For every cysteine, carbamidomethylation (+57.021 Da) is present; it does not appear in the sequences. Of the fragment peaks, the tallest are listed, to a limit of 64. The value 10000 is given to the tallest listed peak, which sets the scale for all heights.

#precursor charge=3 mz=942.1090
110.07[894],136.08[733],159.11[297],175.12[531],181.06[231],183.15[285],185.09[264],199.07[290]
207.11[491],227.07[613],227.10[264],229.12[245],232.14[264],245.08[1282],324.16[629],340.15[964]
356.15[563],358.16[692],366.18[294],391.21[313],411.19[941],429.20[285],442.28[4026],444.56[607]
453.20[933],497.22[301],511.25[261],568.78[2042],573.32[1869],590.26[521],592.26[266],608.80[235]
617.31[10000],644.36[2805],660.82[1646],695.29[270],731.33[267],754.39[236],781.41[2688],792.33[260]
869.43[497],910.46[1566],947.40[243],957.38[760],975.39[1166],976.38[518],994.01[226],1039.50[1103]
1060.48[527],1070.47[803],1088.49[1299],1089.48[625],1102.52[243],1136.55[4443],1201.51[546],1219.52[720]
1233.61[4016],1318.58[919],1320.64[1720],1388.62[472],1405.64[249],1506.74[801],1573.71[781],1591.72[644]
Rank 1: EDLAYMN[+0.9840]HIMVSVSPPEEHAMPIGR
ID confidence: high
Not ruled out: none found
Mods: deamidation on N7
Error: +0.8 ppm
From protein: Transcription factor ETV6 (ETV6, P41212)
Position in protein: 310-334
Protein's organism: Homo sapiens
Residues whose order the peaks leave open: E1-D2, M6-N7, I9-M10, S12-V13, P22-I23
Annotation: 110.07 (H immonium), 136.08 (Y immonium), 175.12 (y(1)), 185.09 (SP internal), 227.07 (b(2)-H2O), 227.10 (PE internal), 229.12 (DL internal), 232.14 (y(2)), 245.08 (b(2)), 324.16 (PPE internal), 340.15 (b(3)-H2O), 356.15 (PEE internal), 358.16 (b(3)), 366.18 (N[+0.9840]HI internal), 391.21 (y(7)²⁺), 411.19 (b(4)-H2O), 429.20 (b(4)), 442.28 (y(4)), 453.20 (PPEE internal), 497.22 (MN[+0.9840]HI internal), 511.25 (y(9)-H2O²⁺), 568.78 (y(10)²⁺), 573.32 (y(5)), 590.26 (PPEEH internal), 592.26 (b(5)), 608.80 (y(11)-NH3²⁺), 617.31 (y(11)²⁺), 644.36 (y(6)), 660.82 (y(12)²⁺), 781.41 (y(7)), 910.46 (y(8)), 947.40 (a(8)), 957.38 (b(8)-H2O), 975.39 (b(8)), 994.01 (y(18)²⁺), 1039.50 (y(9)), 1136.55 (y(10)), 1201.51 (b(10)-H2O), 1219.52 (b(10)), 1233.61 (y(11)), 1318.58 (b(11)), 1320.64 (y(12)), 1506.74 (y(14)), 1573.71 (b(14)-H2O), 1591.72 (b(14))

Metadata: organism=Homo sapiens. Protease: trypsin. The spectra were recorded with HCD fragmentation.